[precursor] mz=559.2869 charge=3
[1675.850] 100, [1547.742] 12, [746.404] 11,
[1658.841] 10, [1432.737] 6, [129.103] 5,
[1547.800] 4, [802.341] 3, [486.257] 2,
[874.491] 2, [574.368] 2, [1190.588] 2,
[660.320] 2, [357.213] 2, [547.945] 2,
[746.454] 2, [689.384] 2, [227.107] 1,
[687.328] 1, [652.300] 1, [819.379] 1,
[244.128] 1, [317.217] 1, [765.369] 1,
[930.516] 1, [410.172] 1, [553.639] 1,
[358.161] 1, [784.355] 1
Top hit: KDLESNDKGDVSAGLK
Chance of being right: 99%
Mods: none | Formula: C69H118N20O28 | Precursor mass error: -2.1 ppm | Matched intensity: 84% | Bond coverage: 10 of 15 | Protein: Uncharacterized protein (D915_004263, A0A2H1C5M7) | Protein positions: 229-244 | Protein's organism: Fasciola hepatica
Matched peaks: 129.10 y1-H2O | 227.11 b2-NH3 | 244.13 b2 | 317.22 y3 | 357.21 b3 | 358.16 DLE internal | 486.26 b4 | 660.32 y13²⁺ | 687.33 b6 | 689.38 y7 | 746.40 y8 | 765.37 b15²⁺ | 784.36 b7-H2O | 874.49 y9 | 1190.59 y12 | 1432.74 y14 | 1547.74 y15 | 1675.85 p

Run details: Taxon: Fasciola hepatica. Experimental condition: material: extracellular vesicles from excretory-secretory products; time: adult stage, 5 h culture; extract: gravity flow dialysis isolation. The proteins had been digested by trypsin.